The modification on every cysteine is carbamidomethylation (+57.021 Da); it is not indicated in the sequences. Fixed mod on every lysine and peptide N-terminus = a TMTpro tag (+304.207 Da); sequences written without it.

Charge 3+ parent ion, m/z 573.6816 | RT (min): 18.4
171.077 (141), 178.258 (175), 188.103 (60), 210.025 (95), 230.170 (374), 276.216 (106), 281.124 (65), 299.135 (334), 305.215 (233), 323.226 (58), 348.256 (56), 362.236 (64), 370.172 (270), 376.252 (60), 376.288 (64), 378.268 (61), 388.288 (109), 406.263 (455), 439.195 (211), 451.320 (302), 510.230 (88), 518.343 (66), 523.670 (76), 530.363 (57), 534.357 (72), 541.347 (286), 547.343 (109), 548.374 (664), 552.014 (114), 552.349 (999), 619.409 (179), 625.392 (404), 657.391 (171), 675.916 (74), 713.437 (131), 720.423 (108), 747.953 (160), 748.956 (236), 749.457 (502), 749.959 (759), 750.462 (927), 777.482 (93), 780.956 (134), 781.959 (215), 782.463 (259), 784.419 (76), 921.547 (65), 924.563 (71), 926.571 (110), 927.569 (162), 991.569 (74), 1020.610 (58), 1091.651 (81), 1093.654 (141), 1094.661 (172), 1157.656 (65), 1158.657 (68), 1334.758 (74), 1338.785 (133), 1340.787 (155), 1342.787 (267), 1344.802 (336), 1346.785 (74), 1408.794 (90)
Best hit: TPKGEM[Oxidation]K
ID confidence: highly likely
Modifications: oxidation on M6
Molecular formula: C57[13C]21H134N12[15N]6O21S
Backbone bonds with an ion: 3 of 6
Protein match: Myosin light chain 3 (Myl3, P09542)
Organism: Mus musculus
Observed mass: 1718.023 Da
Residues whose order the peaks leave open: P2-K3, G4-M6
Peak labels:
171.077 141 unknown
178.258 175 unknown
188.103 60 unknown
210.025 95 unknown
230.170 374 unknown
276.216 106 unknown
281.124 65 unknown
299.135 334 unknown
305.215 233 intact tag
323.226 58 unknown
348.256 56 unknown
362.236 64 unknown
370.172 270 unknown
376.252 60 unknown
376.288 64 unknown
378.268 61 a(1)
388.288 109 unknown
406.263 455 b(1)
439.195 211 unknown
451.320 302 y(1)
510.230 88 unknown
518.343 66 unknown
523.670 76 unknown
530.363 57 unknown
534.357 72 y(2)-CH4SO
541.347 286 unknown
547.343 109 unknown
548.374 664 unknown
552.014 114 unknown
552.349 999 b(5)-H2O++
619.409 179 unknown
625.392 404 y(6)-CH4SO++
657.391 171 y(6)++
675.916 74 unknown
713.437 131 unknown
720.423 108 y(4)-CH4SO
747.953 160 unknown
748.956 236 unknown
749.457 502 unknown
749.959 759 unknown
750.462 927 unknown
777.482 93 unknown
780.956 134 unknown
781.959 215 unknown
782.463 259 unknown
784.419 76 y(4)
921.547 65 unknown
924.563 71 unknown
926.571 110 unknown
927.569 162 unknown
991.569 74 unknown
1020.610 58 unknown
1091.651 81 unknown
1093.654 141 unknown
1094.661 172 unknown
1157.656 65 unknown
1158.657 68 unknown
1334.758 74 unknown
1338.785 133 unknown
1340.787 155 unknown
1342.787 267 unknown
1344.802 336 unknown
1346.785 74 unknown
1408.794 90 unknown

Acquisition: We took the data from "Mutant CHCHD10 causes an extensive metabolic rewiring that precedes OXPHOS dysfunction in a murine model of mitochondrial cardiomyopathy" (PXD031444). This one is from Mus musculus. Sample details: material: heart. The digest was prepared with trypsin. Acquisition: HCD on Orbitrap Fusion Lumos.